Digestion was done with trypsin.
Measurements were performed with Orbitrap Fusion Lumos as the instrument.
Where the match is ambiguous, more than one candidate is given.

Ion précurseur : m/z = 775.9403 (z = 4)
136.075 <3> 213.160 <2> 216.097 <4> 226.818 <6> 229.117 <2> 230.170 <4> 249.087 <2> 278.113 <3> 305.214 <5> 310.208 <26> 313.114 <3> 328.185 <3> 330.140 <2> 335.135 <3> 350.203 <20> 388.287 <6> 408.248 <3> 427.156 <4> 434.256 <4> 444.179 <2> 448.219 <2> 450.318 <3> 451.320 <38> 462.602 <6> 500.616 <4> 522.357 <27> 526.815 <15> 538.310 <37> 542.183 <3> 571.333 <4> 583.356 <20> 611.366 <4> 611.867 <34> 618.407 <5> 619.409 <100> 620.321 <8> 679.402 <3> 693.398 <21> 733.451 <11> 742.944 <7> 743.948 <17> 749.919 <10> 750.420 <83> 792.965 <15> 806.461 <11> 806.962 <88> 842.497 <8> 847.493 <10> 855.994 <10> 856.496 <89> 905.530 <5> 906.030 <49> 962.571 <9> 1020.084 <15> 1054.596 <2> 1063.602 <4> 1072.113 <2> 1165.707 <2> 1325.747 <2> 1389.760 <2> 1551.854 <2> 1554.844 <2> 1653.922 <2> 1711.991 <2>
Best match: (tmtpro)-EADK(tmtpro)LGYNLVVLDSQNNPAK(tmtpro) (99%)
Mods: a TMTpro tag on the N-terminus, a TMTpro tag on K4 and a TMTpro tag on K20
Monoisotopic mass: 3099.7386 Da
Matched intensity: 77%
Bond coverage: 18 of 19
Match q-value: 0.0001
Peak assignments:
  619.409 y3
  856.496 b10^2
  806.962 b9^2
  750.420 b8^2
  906.030 b11^2
  451.320 y1
  611.867 b6^2
  522.357 y2
  310.208 y3^2
  693.398 b7^2
  583.356 b5^2
  1020.084 b13^2
  526.815 b4^2
  733.451 y4
  847.493 y5
  962.571 b12^2
  620.321 b3
  305.214 whole tag
  216.097 internal-SQ
  434.256 b1
  1063.602 b14^2
  136.075 imm. Y
  335.135 internal-GYN
  278.113 internal-YN
  328.185 internal-VLD
  330.140 internal-SQN
  448.219 internal-LGYN
  1389.760 y10
  1325.747 y19-17^2
  229.117 internal-LD
  1711.991 b10
  1165.707 b5
  213.160 internal-LV
  1054.596 b14-18^2